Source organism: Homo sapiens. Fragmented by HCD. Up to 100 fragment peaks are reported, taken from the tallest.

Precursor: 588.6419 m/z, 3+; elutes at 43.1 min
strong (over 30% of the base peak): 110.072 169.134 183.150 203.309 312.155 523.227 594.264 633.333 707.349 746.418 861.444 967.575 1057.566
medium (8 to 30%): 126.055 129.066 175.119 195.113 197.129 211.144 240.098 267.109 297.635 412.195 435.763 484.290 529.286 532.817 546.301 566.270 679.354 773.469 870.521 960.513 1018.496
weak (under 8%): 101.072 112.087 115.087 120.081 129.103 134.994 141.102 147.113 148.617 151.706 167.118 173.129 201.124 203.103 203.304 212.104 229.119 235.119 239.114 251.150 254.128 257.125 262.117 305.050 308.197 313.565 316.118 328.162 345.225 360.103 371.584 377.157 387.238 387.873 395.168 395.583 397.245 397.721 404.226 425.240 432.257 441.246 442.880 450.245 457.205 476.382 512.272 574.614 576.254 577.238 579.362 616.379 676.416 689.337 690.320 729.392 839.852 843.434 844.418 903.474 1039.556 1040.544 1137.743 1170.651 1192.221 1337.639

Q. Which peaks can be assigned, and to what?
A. y1 at 175.119, y3 at 345.225, y4 at 432.257, y5 at 546.301, y6 at 633.333, y7 at 746.418, y8 at 861.444, y9 at 960.513, y10 at 1057.566, y10 2+ at 529.286, y11 at 1170.651, b2 at 267.109, b3 at 395.168, b4 at 523.227, b4 2+ at 262.117, b5 at 594.264, b5 2+ at 297.635, b6 at 707.349, b8 at 903.474, b9 at 1018.496, y7-NH3 at 729.392, y8-H2O at 843.434, y8-NH3 at 844.418, y10-H2O at 1039.556, y10-NH3 at 1040.544, b3-H2O at 377.157, b5-H2O at 576.254, b5-NH3 at 577.238, b6-H2O at 689.337, b6-NH3 at 690.320, a2 at 239.114, a5 at 566.270, a6 at 679.354, internal PV-CO at 169.134, internal LS-CO at 173.129, internal LP-CO at 183.150, internal PV at 197.129, internal LS at 201.124, internal LP at 211.144, internal DL at 229.119, internal QQ at 257.125, internal PVD at 312.155, internal QQA at 328.162, internal LPVD at 425.240, internal QQAL at 441.246, internal EQQA at 457.205, internal PVDLS at 512.272, imm. Q at 101.072, imm. H at 110.072, imm. R-NH3 at 112.087

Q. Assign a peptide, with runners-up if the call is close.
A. {"HEQQALPVDLSNSGIR": "firm"}